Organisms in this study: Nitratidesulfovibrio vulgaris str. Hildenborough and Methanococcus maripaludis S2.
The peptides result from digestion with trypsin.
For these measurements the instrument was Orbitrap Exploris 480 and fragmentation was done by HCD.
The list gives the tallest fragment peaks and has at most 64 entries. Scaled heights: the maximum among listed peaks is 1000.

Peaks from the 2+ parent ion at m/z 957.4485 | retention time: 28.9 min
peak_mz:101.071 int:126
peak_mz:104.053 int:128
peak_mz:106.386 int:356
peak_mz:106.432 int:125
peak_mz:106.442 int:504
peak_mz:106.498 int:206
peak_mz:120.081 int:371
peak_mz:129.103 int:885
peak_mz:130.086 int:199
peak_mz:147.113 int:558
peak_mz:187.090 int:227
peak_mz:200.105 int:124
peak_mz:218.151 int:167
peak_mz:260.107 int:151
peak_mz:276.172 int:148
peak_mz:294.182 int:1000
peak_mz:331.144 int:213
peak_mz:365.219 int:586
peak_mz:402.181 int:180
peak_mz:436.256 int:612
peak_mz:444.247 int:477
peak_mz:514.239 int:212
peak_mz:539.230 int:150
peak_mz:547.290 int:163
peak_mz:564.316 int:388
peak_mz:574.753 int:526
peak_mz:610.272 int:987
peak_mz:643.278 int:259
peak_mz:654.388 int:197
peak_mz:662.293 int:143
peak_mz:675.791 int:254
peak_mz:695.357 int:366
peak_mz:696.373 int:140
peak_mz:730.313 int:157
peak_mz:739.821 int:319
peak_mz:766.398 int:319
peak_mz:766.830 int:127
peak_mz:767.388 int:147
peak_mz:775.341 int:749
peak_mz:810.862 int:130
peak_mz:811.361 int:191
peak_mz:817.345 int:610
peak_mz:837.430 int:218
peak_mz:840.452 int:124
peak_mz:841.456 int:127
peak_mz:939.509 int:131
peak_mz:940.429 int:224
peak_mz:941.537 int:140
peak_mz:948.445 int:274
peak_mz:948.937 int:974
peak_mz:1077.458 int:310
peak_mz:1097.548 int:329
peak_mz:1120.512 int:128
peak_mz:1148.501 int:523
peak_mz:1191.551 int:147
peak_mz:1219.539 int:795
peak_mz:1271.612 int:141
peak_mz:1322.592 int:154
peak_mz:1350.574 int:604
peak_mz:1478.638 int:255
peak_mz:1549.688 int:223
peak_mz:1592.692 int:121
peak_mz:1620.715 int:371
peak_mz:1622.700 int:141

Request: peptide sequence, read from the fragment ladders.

Charge 2+ and m/z 957.4485 put the neutral mass of the precursor at 1912.882 Da.

y ladder, starting at 19.018 for water plus a proton, read from the C-terminus:
y1 147.113: +128.095 = K
y2 294.182: +147.069 = F
y3 365.219: +71.037 = A
y4 436.256: +71.037 = A
y5 564.316: +128.060 = Q
y6 695.357: +131.041 = M
y7 766.398: +71.041 = A
y8 837.430: +71.032 = A
y10 1097.548: +260.118 = maybe L/I + M(+15.99), or P + Y; order not shown
y12 1271.612: +174.064 = maybe A + C, or S + S; order not shown
End of the y ladder to MH+: 642.28 = a gap of unknown composition

b ladder, starting at 1.007 for a proton, read from the N-terminus:
b 514.239: +513.232 = a gap of unknown composition
b 643.278: +129.039 = E
b 730.313: +87.035 = S
b 817.345: +87.032 = S
b 1077.458: +260.113 = maybe L/I + M(+15.99), or P + Y; order not shown
b 1148.501: +71.043 = A
b 1219.539: +71.038 = A
b 1350.574: +131.035 = M
b 1478.638: +128.064 = Q
b 1549.688: +71.050 = A
b 1620.715: +71.027 = A
Subtracting water and the last b ion from MH+: 275.16 = maybe F + K; order not shown

Sequence with mass gaps: <gap 513.232>ESS<gap 260.113>AAMQAAFK.

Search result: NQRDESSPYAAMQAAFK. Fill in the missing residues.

NQRD weighs 513.230, for the gap of 513.232.
PY weighs 260.116, for the gap of 260.113.
The peptide's calculated mass is 1912.874 Da.

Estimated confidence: high
Assigned peaks: 101.071 = immonium Q, 104.053 = immonium M, 120.081 = immonium F, 129.103 = y1-H2O, 130.086 = y1-NH3, 147.113 = y1, 200.105 = int. QA, 260.107 = int. MQ, 276.172 = y2-H2O, 294.182 = y2, 331.144 = int. AMQ, 365.219 = y3, 402.181 = int. AAMQ, 436.256 = y4, 514.239 = b4, 539.230 = b9(2+), 547.290 = y5-NH3, 564.316 = y5, 574.753 = b10(2+), 610.272 = b11(2+), 643.278 = b5, 675.791 = b12(2+), 695.357 = y6, 730.313 = b6, 739.821 = b13(2+), 766.398 = y7, 766.830 = b14-NH3(2+), 775.341 = b14(2+), 810.862 = b15(2+), 811.361 = b15(2+) isotope, 817.345 = b7, 837.430 = y8, 948.445 = parent-H2O(2+), 948.937 = parent-NH3(2+), 1077.458 = b9, 1097.548 = y10, 1120.512 = a10, 1148.501 = b10, 1219.539 = b11, 1271.612 = y12, 1322.592 = a12, 1350.574 = b12, 1478.638 = b13, 1549.688 = b14, 1620.715 = b15